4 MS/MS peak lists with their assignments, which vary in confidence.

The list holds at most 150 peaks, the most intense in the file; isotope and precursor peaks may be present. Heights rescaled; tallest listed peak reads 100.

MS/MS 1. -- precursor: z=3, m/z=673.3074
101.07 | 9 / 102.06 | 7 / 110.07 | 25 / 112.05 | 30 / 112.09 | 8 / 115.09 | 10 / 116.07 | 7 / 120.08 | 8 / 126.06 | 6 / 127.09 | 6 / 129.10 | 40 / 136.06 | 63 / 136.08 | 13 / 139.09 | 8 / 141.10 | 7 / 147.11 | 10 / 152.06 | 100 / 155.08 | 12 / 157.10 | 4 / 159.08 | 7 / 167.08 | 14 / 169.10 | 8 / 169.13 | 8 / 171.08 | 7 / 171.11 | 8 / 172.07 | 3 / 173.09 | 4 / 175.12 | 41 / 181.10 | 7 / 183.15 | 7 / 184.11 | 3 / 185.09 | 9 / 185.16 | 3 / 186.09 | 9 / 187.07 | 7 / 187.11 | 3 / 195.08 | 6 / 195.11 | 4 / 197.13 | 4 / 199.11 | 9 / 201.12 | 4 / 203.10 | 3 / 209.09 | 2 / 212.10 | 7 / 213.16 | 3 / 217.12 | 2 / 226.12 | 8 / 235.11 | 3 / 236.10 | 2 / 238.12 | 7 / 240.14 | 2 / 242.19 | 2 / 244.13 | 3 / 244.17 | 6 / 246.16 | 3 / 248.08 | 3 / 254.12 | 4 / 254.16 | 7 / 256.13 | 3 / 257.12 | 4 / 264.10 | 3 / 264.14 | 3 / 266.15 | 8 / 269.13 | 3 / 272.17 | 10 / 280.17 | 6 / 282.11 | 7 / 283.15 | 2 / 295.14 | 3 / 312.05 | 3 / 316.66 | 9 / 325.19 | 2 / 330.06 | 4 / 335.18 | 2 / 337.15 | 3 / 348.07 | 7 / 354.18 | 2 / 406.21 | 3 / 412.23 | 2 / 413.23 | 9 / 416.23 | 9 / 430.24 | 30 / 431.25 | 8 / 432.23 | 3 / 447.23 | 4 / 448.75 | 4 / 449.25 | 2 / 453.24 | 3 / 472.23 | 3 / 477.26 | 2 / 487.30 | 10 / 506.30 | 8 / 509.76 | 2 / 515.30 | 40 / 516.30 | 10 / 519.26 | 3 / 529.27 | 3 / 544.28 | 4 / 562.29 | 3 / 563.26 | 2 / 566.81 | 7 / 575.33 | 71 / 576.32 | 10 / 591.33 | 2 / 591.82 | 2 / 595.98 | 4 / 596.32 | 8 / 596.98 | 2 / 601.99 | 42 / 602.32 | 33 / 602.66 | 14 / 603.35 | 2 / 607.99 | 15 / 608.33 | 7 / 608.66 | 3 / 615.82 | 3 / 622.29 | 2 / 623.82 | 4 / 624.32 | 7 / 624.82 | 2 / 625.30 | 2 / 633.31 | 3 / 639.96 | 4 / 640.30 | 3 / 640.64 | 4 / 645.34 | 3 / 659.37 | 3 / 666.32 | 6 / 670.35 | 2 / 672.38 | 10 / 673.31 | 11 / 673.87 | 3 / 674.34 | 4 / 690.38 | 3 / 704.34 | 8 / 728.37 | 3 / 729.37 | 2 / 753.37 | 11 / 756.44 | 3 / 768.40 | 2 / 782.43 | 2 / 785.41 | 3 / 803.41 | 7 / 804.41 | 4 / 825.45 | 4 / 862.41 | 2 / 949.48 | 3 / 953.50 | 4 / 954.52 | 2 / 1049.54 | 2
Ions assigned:
ion	m/z
y1 +R	175.12
y2 +A	246.16
y4 +PS	430.24
y6 +TK	659.37
y7 +P	756.44
b4	416.23
b5 +V	515.30
y4-H2O	412.23
y8-H3PO4	825.45
y8-H3PO4++	413.23
y9-H3PO4++	448.75
y10-H3PO4	953.50
y10-H3PO4++	477.26
b8-H3PO4	768.40
a5	487.30
prec+++	673.31
immonium R-NH3	112.09
y4 13C	431.25
y9-H3PO4++ 13C	449.25
b5 13C	516.30
Call: RTSAVPSS[Phospho]TGAS[Phospho]PTKPSAR [30%]; RTSAVPS[Phospho]STGAS[Phospho]PTKPSAR [30%]; RTSAVPSST[Phospho]GAS[Phospho]PTKPSAR [25%]
These differ only in where the modification sits.
Protein: ELK domain-containing protein (NCU04826, Q7S6K9); Protein positions: 190-208

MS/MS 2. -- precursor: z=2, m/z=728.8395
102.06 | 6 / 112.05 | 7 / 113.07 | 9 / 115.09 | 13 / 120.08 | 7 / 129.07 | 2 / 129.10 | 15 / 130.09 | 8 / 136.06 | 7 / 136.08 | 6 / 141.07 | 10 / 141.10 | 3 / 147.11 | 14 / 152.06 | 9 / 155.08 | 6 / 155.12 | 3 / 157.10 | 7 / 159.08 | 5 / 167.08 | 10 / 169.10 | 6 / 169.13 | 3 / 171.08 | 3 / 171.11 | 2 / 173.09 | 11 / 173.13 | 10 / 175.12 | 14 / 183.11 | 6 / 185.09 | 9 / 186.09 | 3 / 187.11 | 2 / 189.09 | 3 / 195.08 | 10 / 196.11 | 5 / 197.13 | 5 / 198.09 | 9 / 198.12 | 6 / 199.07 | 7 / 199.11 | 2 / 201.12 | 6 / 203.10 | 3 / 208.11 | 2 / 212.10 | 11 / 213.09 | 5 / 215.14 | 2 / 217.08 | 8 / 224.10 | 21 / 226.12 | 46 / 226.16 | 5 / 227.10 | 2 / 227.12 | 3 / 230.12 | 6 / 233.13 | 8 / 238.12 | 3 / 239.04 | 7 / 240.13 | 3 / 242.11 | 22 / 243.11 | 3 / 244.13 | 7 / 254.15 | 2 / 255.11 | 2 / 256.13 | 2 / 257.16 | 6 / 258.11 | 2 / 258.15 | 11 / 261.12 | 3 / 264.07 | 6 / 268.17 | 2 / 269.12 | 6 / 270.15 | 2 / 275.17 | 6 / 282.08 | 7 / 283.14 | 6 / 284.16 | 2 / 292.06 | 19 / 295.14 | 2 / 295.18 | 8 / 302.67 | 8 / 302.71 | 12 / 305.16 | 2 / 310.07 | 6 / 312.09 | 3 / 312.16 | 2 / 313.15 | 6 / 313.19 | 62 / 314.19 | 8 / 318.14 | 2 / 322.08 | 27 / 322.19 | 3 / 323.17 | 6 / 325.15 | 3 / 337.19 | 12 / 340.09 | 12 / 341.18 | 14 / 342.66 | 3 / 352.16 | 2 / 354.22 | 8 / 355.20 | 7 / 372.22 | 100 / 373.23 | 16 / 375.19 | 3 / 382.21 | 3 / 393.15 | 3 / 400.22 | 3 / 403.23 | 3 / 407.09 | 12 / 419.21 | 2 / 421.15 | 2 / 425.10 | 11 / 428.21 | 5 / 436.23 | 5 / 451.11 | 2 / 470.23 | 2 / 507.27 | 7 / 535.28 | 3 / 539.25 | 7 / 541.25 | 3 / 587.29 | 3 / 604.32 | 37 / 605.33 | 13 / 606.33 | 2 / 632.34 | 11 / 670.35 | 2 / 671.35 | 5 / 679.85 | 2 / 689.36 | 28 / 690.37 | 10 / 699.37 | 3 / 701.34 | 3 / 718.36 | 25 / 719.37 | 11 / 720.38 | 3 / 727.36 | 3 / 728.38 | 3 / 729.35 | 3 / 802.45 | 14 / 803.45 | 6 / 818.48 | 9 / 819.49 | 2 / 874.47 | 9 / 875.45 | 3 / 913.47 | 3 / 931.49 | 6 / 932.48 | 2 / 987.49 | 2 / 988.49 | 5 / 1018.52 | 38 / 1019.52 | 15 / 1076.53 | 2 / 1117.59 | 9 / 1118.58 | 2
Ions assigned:
ion	m/z
y1 +K	147.11
y2 +Q	275.17
y3 +P	372.22
y4 +Y	535.28
y5 +P	632.34
y6 +G	689.36
y7 +L	802.45
y8 +E	931.49
y9 +S	1018.52
y10 +V	1117.59
b2 +S[Phospho]A	239.04
b3 +T	340.09
y1-H2O	129.10
y1-NH3	130.09
y2-H2O	257.16
y2-NH3	258.15
y3-H2O	354.22
y3-NH3	355.20
y8-H2O	913.47
b2-H3PO4	141.07
b3-H3PO4	242.11
b3-H2O	322.08
b4-H3PO4	341.18
b4-H2O	421.15
b5-H3PO4	428.21
b7-H3PO4	670.35
a3	312.09
prec-H3PO4++	679.85
internal LGP	268.17
internal GPY	318.14
immonium E	102.06
immonium Y	136.08
y3 13C	373.23
y6 13C	690.37
y7 13C	803.45
y9 13C	1019.52
y10 13C	1118.58
Call: S[Phospho]ATVSELGPYPQK [90%]; SAT[Phospho]VSELGPYPQK [10%]
These differ only in where the modification sits.
Modified residues: phosphorylation on S1; Protein: Transcription factor MST12 (pp-1, Q1K623); Protein positions: 577-589; Order not shown by the fragments: S1-A2

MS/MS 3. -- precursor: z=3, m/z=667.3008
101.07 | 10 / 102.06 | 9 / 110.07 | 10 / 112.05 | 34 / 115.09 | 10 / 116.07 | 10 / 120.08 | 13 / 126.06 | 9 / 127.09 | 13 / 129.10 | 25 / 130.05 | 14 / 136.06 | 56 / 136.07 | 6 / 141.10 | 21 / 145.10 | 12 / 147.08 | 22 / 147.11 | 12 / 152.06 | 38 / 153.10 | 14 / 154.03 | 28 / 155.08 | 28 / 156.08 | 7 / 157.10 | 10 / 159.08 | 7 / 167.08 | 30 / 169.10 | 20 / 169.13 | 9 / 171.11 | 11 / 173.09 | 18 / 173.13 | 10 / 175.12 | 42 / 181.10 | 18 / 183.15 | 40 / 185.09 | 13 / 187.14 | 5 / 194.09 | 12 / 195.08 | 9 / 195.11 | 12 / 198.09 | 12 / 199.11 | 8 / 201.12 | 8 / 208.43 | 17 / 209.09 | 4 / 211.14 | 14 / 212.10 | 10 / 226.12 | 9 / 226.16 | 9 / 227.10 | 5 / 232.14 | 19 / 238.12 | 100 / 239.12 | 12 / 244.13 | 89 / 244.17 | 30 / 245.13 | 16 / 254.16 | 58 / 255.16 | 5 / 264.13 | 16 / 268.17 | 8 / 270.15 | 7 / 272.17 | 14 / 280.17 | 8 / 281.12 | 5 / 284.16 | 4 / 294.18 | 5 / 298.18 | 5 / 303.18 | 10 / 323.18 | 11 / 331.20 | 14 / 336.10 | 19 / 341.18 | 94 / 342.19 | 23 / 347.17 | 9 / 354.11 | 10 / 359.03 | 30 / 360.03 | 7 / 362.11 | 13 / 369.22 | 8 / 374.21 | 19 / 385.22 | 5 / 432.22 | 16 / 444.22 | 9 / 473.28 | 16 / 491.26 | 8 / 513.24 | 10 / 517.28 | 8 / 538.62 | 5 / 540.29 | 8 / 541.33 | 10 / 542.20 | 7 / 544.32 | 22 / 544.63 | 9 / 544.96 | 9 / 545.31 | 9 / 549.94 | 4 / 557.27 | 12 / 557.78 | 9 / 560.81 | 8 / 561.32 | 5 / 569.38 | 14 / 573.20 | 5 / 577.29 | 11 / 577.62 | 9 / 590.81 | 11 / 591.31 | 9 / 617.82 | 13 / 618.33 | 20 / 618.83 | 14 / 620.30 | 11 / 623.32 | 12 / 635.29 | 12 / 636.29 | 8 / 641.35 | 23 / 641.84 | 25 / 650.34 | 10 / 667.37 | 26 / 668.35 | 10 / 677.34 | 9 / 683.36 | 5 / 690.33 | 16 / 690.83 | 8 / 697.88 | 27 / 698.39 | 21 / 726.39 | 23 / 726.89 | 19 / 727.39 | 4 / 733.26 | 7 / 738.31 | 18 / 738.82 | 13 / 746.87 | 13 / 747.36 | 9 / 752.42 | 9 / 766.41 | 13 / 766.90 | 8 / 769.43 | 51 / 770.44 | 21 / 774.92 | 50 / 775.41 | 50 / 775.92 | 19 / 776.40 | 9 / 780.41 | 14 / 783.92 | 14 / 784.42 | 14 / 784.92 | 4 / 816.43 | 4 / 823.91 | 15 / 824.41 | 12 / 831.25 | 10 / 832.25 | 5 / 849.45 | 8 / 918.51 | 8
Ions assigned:
ion	m/z
y1 +R	175.12
y3 +GA	303.18
y4 +A	374.21
y5 +V	473.28
y6 +A	544.32
y8 +PQ	769.43
y8++	385.22
y13++	690.33
y14++ +L	746.87
y16++ +PG	823.91
b2 +AT	173.09
b3 +T[Phospho]	354.11
y12-H3PO4++	590.81
y14-H3PO4++	697.88
y15-H3PO4++	726.39
y16-H3PO4++	774.92
b2-H2O	155.08
b3-H2O	336.10
a2	145.10
internal PGL	268.17
internal TGRE	444.22
immonium Q	101.07
immonium E	102.06
y12-H3PO4++ 13C	591.31
y13++ 13C	690.83
y15-H3PO4++ 13C	726.89
y15-H3PO4++ 13C2	727.39
y8 13C	770.44
y16-H3PO4++ 13C	775.41
y16-H3PO4++ 13C2	775.92
y16++ 13C	824.41
Call: ATT[Phospho]PGLTGRES[Phospho]PQAVAGAR [85%]
Modified residues: phosphorylation on T3 and phosphorylation on S11; Protein: Karyogamy protein (NCU08600, Q7SDG2); Protein positions: 1160-1178; Order not shown by the fragments: A1-T2, P4-G5, T7-S11, P12-Q13, G17-A18

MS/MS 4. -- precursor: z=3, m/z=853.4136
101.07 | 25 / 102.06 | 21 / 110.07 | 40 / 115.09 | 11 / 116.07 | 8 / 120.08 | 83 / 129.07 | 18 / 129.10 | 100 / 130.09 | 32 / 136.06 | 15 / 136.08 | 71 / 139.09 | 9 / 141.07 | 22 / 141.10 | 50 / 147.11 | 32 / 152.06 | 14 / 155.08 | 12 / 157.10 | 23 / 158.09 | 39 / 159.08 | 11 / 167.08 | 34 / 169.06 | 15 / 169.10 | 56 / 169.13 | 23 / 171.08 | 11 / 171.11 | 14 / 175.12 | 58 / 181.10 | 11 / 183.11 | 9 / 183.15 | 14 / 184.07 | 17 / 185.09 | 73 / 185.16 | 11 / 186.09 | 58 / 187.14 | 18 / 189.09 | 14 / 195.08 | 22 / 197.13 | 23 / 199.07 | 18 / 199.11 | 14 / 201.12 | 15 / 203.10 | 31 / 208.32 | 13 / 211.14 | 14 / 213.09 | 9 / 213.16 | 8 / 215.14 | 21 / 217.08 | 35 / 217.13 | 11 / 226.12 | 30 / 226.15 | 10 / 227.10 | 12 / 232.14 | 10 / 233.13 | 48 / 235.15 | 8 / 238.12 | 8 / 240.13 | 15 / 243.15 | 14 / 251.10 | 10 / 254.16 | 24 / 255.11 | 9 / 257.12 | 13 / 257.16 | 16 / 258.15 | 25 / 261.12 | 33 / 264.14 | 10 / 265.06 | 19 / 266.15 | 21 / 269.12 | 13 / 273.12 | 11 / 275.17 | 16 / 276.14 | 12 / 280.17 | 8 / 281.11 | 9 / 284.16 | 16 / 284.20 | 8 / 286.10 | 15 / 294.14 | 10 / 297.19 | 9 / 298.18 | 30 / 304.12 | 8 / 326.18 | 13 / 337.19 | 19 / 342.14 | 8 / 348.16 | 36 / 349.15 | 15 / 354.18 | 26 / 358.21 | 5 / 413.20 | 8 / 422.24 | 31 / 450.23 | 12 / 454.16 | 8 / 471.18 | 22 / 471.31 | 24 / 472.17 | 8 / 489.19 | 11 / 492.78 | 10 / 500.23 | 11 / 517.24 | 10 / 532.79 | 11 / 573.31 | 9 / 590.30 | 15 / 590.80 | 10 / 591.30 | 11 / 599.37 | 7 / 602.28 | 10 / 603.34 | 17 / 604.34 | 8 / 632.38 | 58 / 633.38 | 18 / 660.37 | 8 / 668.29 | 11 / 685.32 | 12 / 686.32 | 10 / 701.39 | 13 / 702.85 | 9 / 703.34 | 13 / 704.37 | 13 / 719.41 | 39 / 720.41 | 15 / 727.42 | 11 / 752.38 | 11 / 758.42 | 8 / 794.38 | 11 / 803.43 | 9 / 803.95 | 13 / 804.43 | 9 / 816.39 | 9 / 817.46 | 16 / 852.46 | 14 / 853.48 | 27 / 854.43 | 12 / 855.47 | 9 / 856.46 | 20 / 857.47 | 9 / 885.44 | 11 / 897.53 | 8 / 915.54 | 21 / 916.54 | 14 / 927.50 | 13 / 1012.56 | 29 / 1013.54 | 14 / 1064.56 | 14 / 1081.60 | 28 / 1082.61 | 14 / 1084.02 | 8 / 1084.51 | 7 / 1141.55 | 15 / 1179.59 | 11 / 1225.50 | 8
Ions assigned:
ion	m/z
y1 +K	147.11
y2 +Q	275.17
y3 +F	422.24
y5 +PL	632.38
y6 +S	719.41
y8 +PV	915.54
y10 +PS[Phospho]	1179.59
y10++	590.30
b2 +NA	186.09
b3 +S	273.12
b5 +SE	489.19
b6 +I	602.28
b7 +T	703.34
y1-H2O	129.10
y1-NH3	130.09
y2-H2O	257.16
y2-NH3	258.15
y6-H2O	701.39
y8-H2O	897.53
y9-H3PO4++	492.78
y10-H3PO4	1081.60
b2-NH3	169.06
b3-H2O	255.11
b4-H2O	342.14
b5-H2O	471.18
b5-NH3	472.17
b7-H2O	685.32
b9-H2O	885.44
a2	158.09
internal PVS-H2O	266.15
internal SPL-H2O	280.17
internal PVS	284.16
internal SSE-H2O	286.10
internal SPL	298.18
internal SSE	304.12
internal PYS	348.16
internal PLF	358.21
immonium Q	101.07
immonium E	102.06
immonium F	120.08
immonium Y	136.08
y10++ 13C	590.80
y10++ 13C2	591.30
y5 13C	633.38
b7-H2O 13C	686.32
y6 13C	720.41
y8 13C	916.54
y10-H3PO4 13C	1082.61
Call: NASSEITLSEPYSPS[Phospho]PVSPLFQK [90%]
Modified residues: phosphorylation on S15; Protein: NPCC-domain-containing protein (NCU06674, Q1K6Y6); Protein positions: 173-195; Order not shown by the fragments: N1-A2, S4-E5, L8-S13, P14-S15, P16-V17, P19-L20

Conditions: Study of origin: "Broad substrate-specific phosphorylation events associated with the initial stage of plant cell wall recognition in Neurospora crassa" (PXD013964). In terms of species, the sample is from Neurospora crassa. The peptides come from proteins digested with trypsin. Instrument for these spectra: Q Exactive.